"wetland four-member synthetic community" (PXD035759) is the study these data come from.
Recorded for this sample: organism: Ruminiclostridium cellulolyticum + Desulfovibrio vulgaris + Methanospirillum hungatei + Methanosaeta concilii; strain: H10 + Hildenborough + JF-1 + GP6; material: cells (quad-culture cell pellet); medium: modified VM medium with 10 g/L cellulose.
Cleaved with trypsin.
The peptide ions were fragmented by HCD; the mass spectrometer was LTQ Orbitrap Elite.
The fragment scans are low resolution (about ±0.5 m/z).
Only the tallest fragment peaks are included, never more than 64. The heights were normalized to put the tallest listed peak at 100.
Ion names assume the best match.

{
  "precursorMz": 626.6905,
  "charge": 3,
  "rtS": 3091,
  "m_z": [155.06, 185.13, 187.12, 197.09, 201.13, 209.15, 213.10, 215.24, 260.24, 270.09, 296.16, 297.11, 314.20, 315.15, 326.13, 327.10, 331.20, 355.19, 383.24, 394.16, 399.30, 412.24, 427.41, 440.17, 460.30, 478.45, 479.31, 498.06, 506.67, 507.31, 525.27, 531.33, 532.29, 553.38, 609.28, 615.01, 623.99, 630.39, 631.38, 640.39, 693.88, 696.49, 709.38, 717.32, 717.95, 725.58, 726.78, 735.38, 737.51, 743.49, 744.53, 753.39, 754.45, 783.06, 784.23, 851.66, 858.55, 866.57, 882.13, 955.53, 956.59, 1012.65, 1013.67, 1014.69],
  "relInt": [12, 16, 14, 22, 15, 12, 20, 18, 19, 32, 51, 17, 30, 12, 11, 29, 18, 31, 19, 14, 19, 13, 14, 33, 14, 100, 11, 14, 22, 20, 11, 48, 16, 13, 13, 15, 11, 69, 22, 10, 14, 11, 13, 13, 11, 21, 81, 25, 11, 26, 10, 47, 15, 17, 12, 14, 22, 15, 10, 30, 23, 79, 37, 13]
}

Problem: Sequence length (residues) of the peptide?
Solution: Its length is 19 residues.

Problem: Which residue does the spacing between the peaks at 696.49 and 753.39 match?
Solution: The residue matching the gap of 56.90 is glycine (G), residue mass 57.02.

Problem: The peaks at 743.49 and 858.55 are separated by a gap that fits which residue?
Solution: A residue mass of 115.03, that of aspartate (D), matches the observed gap of 115.06.

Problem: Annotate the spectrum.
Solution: y2 +LK 260.24, y3 +A 331.20, y4 +E 460.30, y5 +A 531.33, y6 +V 630.39, y7 +I 743.49, y8 +D 858.55, y9 +P 955.53, y9^2+ 478.45, y10 +G 1012.65, y15^2+ 726.78, y16^2+ +L 783.06, b2 +IT 215.24, b3 +V 314.20, b4 +L 427.41, b7 +PGD 696.49, b8 +G 753.39, b2-18 197.09, b3-18 296.16, b8-18 735.38, a2 187.12, a4 399.30, a6 553.38, b9 or b18^2+ 866.57, y5 iso1 532.29, y6 iso1 631.38, y7 iso1 744.53, b8 iso1 754.45, y9 iso1 956.59, y10 iso1 1013.67

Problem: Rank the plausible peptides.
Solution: ITVLPGDGIGPDIVAEALK
Match confidence: 99%